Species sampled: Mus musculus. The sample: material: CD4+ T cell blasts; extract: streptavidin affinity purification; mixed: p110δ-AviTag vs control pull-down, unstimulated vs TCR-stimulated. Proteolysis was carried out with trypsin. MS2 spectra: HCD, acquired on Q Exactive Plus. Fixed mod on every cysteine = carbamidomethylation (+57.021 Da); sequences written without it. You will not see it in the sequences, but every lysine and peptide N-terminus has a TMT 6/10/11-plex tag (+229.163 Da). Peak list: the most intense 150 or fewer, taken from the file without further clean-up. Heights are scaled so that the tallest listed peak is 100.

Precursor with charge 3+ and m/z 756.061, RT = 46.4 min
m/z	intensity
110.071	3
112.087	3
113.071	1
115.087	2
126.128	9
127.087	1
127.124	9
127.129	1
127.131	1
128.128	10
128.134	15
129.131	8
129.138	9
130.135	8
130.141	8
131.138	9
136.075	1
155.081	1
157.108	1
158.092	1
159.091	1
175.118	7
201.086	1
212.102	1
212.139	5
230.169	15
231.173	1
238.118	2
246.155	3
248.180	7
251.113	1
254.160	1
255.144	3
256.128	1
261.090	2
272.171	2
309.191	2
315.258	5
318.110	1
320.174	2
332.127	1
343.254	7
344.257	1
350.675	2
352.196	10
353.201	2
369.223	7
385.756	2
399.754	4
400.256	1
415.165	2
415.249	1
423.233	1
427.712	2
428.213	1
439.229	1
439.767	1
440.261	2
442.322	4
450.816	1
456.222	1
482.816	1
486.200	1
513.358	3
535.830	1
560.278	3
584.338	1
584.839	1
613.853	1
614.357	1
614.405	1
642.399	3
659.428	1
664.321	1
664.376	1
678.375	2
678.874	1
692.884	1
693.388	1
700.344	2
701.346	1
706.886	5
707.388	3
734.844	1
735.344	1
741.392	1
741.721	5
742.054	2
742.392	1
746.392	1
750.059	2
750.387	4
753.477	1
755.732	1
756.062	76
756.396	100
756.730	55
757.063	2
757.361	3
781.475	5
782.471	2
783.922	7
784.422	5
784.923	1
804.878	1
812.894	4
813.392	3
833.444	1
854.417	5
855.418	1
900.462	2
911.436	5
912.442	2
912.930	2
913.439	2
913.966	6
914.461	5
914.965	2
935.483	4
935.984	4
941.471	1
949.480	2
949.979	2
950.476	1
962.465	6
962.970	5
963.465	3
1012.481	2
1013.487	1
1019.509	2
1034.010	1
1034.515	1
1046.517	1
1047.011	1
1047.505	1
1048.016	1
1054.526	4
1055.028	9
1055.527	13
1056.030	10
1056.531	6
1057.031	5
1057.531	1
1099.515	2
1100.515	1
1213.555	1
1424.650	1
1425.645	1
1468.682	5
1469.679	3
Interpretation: IVAERPGTNSTGPGPM(diox)APPR
Probability: 90%
Mods: dioxidation on M16
Molecular formula: C93[13C]4H161N28[15N]O31S
Explained intensity: 81%
Backbone bonds with an ion: 15 of 19
Protein's organism: Mus musculus
Order not fixed by the main ion series: P6-T8, P13-G14, P15-M16
Peak assignments:
112.09  immonium R-NH3
126.13  reporter ion
127.09  internal PG-CO
127.12  reporter ion
127.13  reporter ion
127.13  reporter ion
128.13  reporter ion
128.13  reporter ion
129.13  reporter ion
129.14  reporter ion
130.14  reporter ion
130.14  reporter ion
131.14  reporter ion
155.08  internal PG
157.11  y1-H2O
158.09  y1-NH3
175.12  y1
201.09  internal AE
212.10  internal GPG
230.17  cleaved tag
231.17  cleaved tag 13C
238.12  internal PGT-H2O
254.16  y2-H2O
255.14  y2-NH3
256.13  internal PGT
261.09  internal PM(diox)
272.17  y2
315.26  a1
318.11  internal GPM(diox)
332.13  internal PM(diox)A
343.25  b1
344.26  b1 13C
350.68  y6²⁺
352.20  y3-NH3
353.20  y3-NH3 13C
369.22  y3
399.75  b5²⁺
400.26  b5²⁺ 13C
415.17  internal PGPM(diox)
423.23  y4-NH3
427.71  y8²⁺
428.21  y8²⁺ 13C
439.77  b6-NH3²⁺
440.26  y4
442.32  b2
456.22  y9²⁺
486.20  internal PGPM(diox)A
513.36  b3
584.34  b9²⁺
584.84  b9²⁺ 13C
614.41  a4
642.40  b4
678.38  b11²⁺
678.87  b11²⁺ 13C
700.34  y6
701.35  y6 13C
706.89  b12²⁺
707.39  b12²⁺ 13C
734.84  y15²⁺
735.34  y15²⁺ 13C
750.06  precursor-H2O³⁺
750.39  precursor-NH3³⁺
756.06  precursor³⁺
756.40  precursor³⁺ 13C
756.73  precursor³⁺ 13C2
757.06  precursor³⁺ 13C3
781.48  b5-NH3
782.47  b5-NH3 13C
783.92  b14²⁺
784.42  b14²⁺ 13C
784.92  b14²⁺ 13C2
812.89  y16²⁺
813.39  y16²⁺ 13C
854.42  y8
855.42  y8 13C
911.44  y9
912.44  y9 13C
912.93  y18²⁺
913.44  y18²⁺ 13C
913.97  b16²⁺
914.46  b16²⁺ 13C
914.97  b16²⁺ 13C2
949.48  b17²⁺
949.98  b17²⁺ 13C
950.48  b17²⁺ 13C2
962.47  y19²⁺
962.97  y19²⁺ 13C
963.47  y19²⁺ 13C2
1012.48  y10
1013.49  y10 13C
1099.52  y11
1100.52  y11 13C
1213.56  y12
1468.68  y15
1469.68  y15 13C